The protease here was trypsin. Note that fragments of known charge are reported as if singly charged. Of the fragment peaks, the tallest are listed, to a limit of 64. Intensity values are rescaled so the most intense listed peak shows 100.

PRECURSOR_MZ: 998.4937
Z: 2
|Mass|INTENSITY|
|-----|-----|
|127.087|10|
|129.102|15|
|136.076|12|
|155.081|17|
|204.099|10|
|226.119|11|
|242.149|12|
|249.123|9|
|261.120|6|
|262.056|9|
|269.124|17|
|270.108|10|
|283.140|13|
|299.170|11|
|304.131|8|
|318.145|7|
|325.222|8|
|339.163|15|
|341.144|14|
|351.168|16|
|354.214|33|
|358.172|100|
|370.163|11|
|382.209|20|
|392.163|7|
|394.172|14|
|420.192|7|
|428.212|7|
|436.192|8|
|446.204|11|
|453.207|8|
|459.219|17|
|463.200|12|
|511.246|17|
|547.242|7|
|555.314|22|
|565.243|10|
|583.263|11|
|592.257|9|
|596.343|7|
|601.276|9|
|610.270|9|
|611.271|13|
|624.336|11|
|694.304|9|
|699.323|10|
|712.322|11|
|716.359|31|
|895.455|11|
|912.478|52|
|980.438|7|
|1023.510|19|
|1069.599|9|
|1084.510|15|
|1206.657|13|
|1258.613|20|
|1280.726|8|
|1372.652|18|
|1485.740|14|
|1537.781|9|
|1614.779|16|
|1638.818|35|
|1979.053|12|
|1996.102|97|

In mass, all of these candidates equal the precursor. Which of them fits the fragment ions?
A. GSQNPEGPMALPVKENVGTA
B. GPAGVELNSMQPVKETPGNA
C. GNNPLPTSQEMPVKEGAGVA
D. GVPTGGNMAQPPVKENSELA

Option B. Totals of matched b and y ions: 0 for A, 18 for B, 0 for C and 0 for D.

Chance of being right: 0.99
Peak labels: {"y4+": 358.172, "y9+": 912.478, "b16+": 1638.818, "a5+": 354.214, "y7+": 716.359, "internal-PVKET": 555.314, "b5+": 382.209, "y12+": 1258.613, "y10-NH3+": 1023.510, "y13+": 1372.652, "y5+": 459.219, "b2+": 155.081, "internal-PGN": 269.124, "y15+": 1614.779, "b11+": 1084.510, "y14+": 1485.740, "y4-NH3+": 341.144, "b4+": 283.140, "b7+": 624.336, "b3+": 226.119, "y9-NH3+": 895.455, "internal-LNSM": 446.204, "y2+": 204.099, "a2+": 127.087, "b15+": 1537.781, "internal-PVK": 325.222, "a7+": 596.343, "y3+": 261.120}